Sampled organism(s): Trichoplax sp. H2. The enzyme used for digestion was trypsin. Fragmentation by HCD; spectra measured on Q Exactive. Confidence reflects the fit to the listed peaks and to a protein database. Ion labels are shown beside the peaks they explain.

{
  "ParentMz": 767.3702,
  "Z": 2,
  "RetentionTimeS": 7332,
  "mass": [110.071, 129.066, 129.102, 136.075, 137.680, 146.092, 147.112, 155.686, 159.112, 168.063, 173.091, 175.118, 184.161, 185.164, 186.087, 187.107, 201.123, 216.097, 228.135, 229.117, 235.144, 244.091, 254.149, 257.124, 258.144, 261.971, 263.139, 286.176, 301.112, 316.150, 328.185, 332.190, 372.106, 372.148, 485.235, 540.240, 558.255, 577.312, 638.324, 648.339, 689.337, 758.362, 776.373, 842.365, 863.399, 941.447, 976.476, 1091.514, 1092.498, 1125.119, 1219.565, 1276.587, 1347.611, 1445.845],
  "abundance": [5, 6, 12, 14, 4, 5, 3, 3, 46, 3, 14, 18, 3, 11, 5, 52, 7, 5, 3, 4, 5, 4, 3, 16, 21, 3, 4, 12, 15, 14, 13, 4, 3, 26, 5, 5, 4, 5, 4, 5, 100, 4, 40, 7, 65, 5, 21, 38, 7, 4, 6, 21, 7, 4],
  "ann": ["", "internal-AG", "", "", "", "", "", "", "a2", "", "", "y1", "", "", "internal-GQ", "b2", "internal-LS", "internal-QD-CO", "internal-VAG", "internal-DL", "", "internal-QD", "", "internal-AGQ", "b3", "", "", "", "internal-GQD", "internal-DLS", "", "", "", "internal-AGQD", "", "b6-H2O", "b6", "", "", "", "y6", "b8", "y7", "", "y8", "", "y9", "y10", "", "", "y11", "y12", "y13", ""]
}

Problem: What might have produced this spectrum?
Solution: SVAGQDLSSPGSC(+57.02)LR 99%

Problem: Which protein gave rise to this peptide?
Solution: Collagen IV NC1 domain-containing protein (TRIADDRAFT_30529, B3S7P7, Trichoplax adhaerens), residues 211 to 225.

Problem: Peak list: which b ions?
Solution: b2, b3, b6 and b8.

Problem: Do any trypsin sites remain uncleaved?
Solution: The peptide contains none.